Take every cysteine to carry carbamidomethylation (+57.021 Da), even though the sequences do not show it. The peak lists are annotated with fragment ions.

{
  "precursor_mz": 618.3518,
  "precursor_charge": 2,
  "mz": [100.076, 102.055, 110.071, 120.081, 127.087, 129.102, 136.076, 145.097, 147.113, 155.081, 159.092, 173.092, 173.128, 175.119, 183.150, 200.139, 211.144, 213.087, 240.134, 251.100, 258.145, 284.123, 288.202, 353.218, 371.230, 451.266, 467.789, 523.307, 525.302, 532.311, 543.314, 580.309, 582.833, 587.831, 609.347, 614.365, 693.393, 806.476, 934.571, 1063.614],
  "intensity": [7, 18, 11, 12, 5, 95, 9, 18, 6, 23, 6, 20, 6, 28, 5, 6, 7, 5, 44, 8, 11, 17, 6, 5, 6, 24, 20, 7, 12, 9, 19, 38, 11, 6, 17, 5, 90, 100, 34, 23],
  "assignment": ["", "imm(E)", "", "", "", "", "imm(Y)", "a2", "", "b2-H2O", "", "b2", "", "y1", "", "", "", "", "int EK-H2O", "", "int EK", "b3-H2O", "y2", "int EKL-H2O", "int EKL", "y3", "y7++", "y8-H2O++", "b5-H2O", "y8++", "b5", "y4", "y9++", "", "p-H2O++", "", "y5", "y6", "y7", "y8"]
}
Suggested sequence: ATEKLLEYLR (secure)
Modifications: none
Precursor mass error: -2.5 ppm
Explained intensity: 76%
Cleavages seen: 9 of 9
Protein's organism: Mus musculus
Neutral mass: 1234.689 Da
Order not shown by the fragments: none

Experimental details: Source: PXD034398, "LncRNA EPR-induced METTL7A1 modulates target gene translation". Taxonomy: Mus musculus. Protease: trypsin. Measurements were performed with Q Exactive as the instrument.